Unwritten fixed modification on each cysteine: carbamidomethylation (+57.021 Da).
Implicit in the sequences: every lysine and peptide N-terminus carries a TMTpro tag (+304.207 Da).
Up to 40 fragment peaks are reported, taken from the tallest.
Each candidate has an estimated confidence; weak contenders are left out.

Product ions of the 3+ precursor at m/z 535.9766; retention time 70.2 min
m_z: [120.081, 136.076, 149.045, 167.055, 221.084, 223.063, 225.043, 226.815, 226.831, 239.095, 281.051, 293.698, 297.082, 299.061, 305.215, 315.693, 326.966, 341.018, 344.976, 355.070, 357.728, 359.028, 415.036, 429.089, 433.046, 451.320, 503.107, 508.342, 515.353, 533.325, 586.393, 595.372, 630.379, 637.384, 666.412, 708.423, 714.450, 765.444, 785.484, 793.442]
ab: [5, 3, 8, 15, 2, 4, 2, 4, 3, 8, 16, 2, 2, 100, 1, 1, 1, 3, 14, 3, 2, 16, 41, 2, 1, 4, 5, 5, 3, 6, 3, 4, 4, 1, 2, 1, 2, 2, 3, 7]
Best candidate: LDPYFASGK 90%
Modified residues: only the fixed ones
Molecular formula: C63[13C]14H118N12[15N]4O20
Theoretical neutral mass: 1604.9059 Da
Error: +1.3 ppm
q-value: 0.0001
From protein: Putative amino acid ABC transporter (Bd1349, Q6MNB1)
Residues: 143-151
Order not shown by the fragments: L1-D2
Fragment annotation:
| m/z | ion |
|---|---|
| 451.320 | y1 |
| 508.342 | y2 |
| 595.372 | y3 |
| 666.412 | y4 |
| 533.325 | b2 |
| 630.379 | b3 |
| 793.442 | b4 |
| 765.444 | a4 |
| 120.081 | Imm-F |
| 136.076 | Imm-Y |
| 305.215 | tag ion |

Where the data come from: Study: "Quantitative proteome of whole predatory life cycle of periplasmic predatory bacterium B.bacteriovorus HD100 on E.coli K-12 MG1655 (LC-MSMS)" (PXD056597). Biological source: Bdellovibrio bacteriovorus HD100. Experimental condition: strain: HD100 and K-12 MG1655; material: cell pellet; genotype: wild type; medium: Ca/HEPES buffer. Protease used: trypsin. The mass spectrometer used for acquisition was Orbitrap Fusion Lumos.